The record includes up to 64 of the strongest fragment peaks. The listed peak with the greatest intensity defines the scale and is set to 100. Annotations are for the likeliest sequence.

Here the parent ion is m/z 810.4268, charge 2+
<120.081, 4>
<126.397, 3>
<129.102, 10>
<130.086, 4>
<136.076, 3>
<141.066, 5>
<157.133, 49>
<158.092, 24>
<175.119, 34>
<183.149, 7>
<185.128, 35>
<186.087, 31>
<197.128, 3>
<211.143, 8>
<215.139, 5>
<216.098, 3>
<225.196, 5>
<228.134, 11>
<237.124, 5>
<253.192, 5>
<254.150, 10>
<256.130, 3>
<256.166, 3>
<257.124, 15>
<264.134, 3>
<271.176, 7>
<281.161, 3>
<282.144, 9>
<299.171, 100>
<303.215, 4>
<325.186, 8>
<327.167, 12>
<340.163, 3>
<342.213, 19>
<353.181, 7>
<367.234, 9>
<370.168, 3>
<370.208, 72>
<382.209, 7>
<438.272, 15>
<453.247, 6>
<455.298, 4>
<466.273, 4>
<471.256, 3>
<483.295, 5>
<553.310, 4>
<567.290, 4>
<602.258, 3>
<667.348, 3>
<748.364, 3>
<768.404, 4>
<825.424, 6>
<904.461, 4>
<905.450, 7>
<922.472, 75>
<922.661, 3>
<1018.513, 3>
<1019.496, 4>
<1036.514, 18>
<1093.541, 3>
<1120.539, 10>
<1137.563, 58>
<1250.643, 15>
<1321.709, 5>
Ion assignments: {"136.076": "imm Y", "157.133": "a2", "158.092": "y1-17", "175.119": "y1", "185.128": "b2", "186.087": "int(NA)", "197.128": "int(IT-18)", "215.139": "int(IT)", "216.098": "int(TN)", "228.134": "int(LN)", "256.130": "int(PGT)", "271.176": "a3", "281.161": "b3-18", "282.144": "b3-17", "299.171": "b3", "303.215": "y2", "342.213": "a4", "353.181": "b4-17", "370.208": "b4", "455.298": "a5", "466.273": "y3", "483.295": "b5", "553.310": "y4", "667.348": "y5", "768.404": "y6", "825.424": "y7", "904.461": "y8-18", "905.450": "y8-17", "922.472": "y8", "1018.513": "y9-18", "1019.496": "y9-17", "1036.514": "y9", "1120.539": "y10-17", "1137.563": "y10", "1250.643": "y11", "1321.709": "y12"}
Likeliest peptide: ALNAITNPGTNSYKR (prob. 0.99)
Mods: none
Calculated mass: 1618.8427 Da
Precursor error: -2.3 ppm
Explained intensity: 79%
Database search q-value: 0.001
Neutral mass: 1618.839 Da
Residues the ladder does not order: A1-L2

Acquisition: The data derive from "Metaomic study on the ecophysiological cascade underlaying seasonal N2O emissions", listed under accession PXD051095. The sample: organism: wastewater treatment plant microbial community; extract: total protein, tryptic peptides. The digest was prepared with trypsin. The peptide ions were fragmented by HCD; the mass spectrometer was Q Exactive Plus.